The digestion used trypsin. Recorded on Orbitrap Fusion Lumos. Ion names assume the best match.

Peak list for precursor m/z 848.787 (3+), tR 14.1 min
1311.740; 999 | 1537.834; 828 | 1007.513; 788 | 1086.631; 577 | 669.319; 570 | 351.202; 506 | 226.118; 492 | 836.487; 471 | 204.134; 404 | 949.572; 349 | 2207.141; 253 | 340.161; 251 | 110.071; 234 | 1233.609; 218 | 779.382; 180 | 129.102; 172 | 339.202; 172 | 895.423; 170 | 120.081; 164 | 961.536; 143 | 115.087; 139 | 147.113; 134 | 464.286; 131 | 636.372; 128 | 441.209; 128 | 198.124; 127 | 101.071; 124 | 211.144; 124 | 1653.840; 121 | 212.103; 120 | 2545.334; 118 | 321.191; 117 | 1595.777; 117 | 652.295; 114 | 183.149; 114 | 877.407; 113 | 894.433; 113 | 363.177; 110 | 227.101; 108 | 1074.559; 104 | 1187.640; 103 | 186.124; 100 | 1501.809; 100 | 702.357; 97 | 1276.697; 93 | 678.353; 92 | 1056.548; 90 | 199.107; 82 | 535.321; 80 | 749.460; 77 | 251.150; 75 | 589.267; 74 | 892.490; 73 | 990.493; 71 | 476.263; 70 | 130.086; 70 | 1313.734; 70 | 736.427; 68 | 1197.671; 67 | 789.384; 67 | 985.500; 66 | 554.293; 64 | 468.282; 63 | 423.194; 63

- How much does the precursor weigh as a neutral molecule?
  The m/z less the proton mass (1.00728), all multiplied by 3, is 2543.339 Da.

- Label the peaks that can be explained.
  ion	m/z
y1+	147.113
y2+	204.134
y3+	351.202
y4+	464.286
y5+	535.321
y6+	636.372
y7+	749.460
y8+	836.487
y9+	949.572
y10+	1086.631
y12+	1311.740
y14+	1537.834
b2+	211.144
b3+	339.202
b6+	678.353
b8+	892.490
b9+	1007.513
b11+	1233.609
b14+	1595.777
y1-H2O+	129.102
y1-NH3+	130.086
y2-H2O+	186.124
y11-NH3+	1197.671
b3-H2O+	321.191
b9-NH3+	990.493
b14-H2O++	789.384
a2+	183.149
internal PQ-CO	198.124
internal PE-CO	199.107
internal PN	212.103
internal PQ	226.118
internal PE	227.101
internal HL	251.150
internal QPN	340.161
internal PQH	363.177
internal PNQT	441.209
internal PQHL	476.263
internal PNQTL	554.293
internal PNQTLD	669.319
internal PEPQHL	702.357
imm Q	101.071
imm H	110.071
imm F	120.081

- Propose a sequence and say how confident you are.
  IPQPNQTLDPEPQHLSLTALFGK (confident, 99%)

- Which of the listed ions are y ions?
  y1, y2, y3, y4, y5, y6, y7, y8, y9, y10, y12 and y14.

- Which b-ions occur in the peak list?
  b2, b3, b6, b8, b9, b11 and b14.

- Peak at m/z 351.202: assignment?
  At m/z 351.202 the ion is y3+, which denotes the last 3 residues (FGK), charge 1+.

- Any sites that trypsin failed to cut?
  No.